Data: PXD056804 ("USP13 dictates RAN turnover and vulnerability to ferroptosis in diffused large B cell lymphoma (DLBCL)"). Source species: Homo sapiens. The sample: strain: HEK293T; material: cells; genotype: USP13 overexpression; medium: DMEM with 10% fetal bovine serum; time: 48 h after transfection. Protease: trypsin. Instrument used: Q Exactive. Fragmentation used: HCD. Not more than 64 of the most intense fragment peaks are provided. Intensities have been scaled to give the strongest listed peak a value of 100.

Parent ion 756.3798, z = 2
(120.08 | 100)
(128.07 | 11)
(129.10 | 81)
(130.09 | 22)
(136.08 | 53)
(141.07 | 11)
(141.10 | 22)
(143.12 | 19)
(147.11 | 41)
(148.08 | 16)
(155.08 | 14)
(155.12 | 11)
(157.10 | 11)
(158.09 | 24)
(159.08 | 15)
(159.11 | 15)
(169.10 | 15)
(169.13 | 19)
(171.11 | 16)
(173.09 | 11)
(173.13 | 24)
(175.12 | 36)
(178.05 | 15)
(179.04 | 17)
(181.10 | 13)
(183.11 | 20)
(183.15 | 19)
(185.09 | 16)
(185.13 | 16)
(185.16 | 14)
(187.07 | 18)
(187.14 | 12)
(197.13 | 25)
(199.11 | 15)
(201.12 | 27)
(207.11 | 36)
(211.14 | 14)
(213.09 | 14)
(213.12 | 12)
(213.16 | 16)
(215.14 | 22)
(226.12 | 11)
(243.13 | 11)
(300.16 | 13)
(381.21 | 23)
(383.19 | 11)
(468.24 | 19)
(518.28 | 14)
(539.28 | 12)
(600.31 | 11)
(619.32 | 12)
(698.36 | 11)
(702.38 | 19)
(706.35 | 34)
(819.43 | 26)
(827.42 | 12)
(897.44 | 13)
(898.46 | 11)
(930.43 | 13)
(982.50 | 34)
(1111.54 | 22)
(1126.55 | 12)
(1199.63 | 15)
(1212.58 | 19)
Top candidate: ADLTEYLSTHYKA, probability 99%
Modified residues: none; Elemental formula: C68H102N16O23; Calculated monoisotopic mass: 1510.7304 Da; Intensity explained: 25%; Bonds covered: 9 of 12; Observed mass: 1510.745 Da; Cleavage: one end was not made by the enzyme; Order taken from the database: A1-D2, Y11-A13
Annotation: 136.08 Imm-Y; 159.08 a2; 187.07 b2; 201.12 y2-NH3; 300.16 b3; 381.21 y3; 383.19 b4-H2O; 518.28 y4; 619.32 y5; 706.35 y6; 819.43 y7; 982.50 y8; 1111.54 y9; 1212.58 y10